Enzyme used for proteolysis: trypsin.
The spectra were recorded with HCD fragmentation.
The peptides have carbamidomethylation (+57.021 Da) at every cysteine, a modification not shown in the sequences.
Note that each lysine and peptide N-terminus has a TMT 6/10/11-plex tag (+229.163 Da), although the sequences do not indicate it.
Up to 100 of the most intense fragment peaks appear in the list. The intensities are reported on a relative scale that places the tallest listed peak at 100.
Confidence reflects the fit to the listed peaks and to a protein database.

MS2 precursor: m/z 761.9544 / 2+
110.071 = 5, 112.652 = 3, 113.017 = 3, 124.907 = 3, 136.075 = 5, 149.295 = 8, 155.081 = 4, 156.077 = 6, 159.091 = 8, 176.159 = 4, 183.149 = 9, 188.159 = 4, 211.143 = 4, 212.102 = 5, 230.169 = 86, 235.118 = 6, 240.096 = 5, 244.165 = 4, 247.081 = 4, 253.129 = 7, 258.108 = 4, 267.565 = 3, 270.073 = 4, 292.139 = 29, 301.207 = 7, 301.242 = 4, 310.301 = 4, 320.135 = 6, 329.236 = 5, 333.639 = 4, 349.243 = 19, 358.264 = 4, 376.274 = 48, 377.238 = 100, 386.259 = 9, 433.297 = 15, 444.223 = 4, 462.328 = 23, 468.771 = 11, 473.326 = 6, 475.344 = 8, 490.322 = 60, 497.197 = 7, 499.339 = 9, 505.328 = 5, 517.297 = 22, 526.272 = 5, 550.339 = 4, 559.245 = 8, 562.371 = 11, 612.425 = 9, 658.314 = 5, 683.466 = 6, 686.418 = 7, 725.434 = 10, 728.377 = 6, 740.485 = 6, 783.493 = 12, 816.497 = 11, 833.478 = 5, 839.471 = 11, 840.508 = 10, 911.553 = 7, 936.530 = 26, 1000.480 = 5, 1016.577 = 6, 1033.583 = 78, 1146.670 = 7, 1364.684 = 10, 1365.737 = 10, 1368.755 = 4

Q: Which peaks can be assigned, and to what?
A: 376.274 = y1 +K, 475.344 = y2 +V, 562.371 = y3 +S, 725.434 = y4 +Y, 839.471 = y5 +N, 936.530 = y6 +P, 468.771 = y6++, 1033.583 = y7 +P, 517.297 = y7++, 1146.670 = y8 +I, 377.238 = b1 +F, 490.322 = b2 +I, 358.264 = y1-H2O, 349.243 = a1, 462.328 = a2, 183.149 = internal IP-CO, 211.143 = internal IP, 212.102 = internal PN, 559.245 = internal PPNYS, 658.314 = internal PPNYSV, 136.075 = Imm-Y, 230.169 = cleaved tag

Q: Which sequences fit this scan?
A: FIPPNYSVK
Conf.: 99%

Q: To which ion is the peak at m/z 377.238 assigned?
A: The m/z 377.238 peak is b1, meaning the first residue (F), charge 1+.

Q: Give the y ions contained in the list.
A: y1, y2, y3, y4, y5, y6, y7 and y8.

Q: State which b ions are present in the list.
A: b1 and b2.